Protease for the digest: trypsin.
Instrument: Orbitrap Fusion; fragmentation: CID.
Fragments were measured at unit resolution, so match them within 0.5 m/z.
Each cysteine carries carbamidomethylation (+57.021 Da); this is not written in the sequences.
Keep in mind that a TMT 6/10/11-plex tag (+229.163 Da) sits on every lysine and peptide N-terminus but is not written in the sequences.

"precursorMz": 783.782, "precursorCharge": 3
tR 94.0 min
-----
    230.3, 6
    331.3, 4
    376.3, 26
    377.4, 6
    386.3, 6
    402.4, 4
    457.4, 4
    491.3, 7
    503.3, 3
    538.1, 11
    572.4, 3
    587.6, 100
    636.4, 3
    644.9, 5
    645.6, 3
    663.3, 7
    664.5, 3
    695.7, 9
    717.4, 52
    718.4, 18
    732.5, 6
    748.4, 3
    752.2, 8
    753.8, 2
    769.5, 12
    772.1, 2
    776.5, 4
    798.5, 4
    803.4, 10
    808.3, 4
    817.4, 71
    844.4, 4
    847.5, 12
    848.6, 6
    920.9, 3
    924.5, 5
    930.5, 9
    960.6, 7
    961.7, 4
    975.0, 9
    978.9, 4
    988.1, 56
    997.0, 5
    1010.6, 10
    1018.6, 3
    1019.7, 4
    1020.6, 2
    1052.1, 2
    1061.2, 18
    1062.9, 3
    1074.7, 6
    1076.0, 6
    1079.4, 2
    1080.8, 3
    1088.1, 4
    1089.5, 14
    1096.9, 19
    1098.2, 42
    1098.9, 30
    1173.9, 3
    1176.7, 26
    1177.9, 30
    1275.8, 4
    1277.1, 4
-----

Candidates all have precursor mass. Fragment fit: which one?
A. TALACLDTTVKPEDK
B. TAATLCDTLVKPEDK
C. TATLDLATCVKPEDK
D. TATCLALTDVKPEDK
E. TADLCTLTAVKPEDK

TATCLALTDVKPEDK (D).

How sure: 99%
Identified fragments:
331.3 → b(1)
376.3 → y(1)
377.4 → y(1) M+1
402.4 → b(2)
491.3 → y(2)
503.3 → b(3)
538.1 → y(5)++
587.6 → y(6)++
644.9 → y(7)++
663.3 → b(4)
664.5 → b(4) M+1
695.7 → y(8)++
717.4 → y(4)
718.4 → y(4) M+1
748.4 → a(5)
752.2 → y(9)++
776.5 → b(5)
817.4 → b(11)++
847.5 → b(6)
848.6 → b(6) M+1
930.5 → b(13)++
960.6 → b(7)
961.7 → b(7) M+1
975.0 → y(13)++
1074.7 → y(5)
1173.9 → y(6)
1176.7 → b(9)
1275.8 → b(10)